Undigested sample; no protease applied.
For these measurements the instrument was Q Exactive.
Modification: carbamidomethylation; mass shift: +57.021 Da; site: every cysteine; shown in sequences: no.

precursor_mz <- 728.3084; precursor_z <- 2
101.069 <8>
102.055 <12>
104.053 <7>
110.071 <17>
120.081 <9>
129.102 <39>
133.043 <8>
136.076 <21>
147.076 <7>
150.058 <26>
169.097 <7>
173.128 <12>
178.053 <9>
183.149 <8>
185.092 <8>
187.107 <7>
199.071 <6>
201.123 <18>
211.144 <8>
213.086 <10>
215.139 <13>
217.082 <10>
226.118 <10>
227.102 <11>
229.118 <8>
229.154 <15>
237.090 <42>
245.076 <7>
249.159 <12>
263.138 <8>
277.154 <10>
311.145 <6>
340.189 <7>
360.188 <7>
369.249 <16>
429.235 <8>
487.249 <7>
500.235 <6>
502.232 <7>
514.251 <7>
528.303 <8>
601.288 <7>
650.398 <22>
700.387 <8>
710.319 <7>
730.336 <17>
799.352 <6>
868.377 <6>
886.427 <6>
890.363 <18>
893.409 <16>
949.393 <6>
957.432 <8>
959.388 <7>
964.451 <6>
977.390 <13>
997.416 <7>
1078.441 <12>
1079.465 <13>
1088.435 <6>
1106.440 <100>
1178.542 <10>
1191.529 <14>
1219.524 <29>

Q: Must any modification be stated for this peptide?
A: No modification to report.

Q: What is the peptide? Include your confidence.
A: TVRDEECSELSM
Estimated probability: 0.99

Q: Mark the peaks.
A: 102.055 is imm E, 104.053 is imm M, 133.043 is imm C(cam), 150.058 is y1, 173.128 is a2, 201.123 is b2, 237.090 is y2, 601.288 is b5, 730.336 is b6, 890.363 is b7, 959.388 is b8-H2O, 977.390 is b8, 1078.441 is a9, 1088.435 is b9-H2O, 1106.440 is b9, 1191.529 is a10, 1219.524 is b10

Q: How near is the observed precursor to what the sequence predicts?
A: The m/z calculates to 728.3081, so the error is +0.3 ppm.

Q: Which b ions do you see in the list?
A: b2, b5, b6, b7, b8, b9 and b10.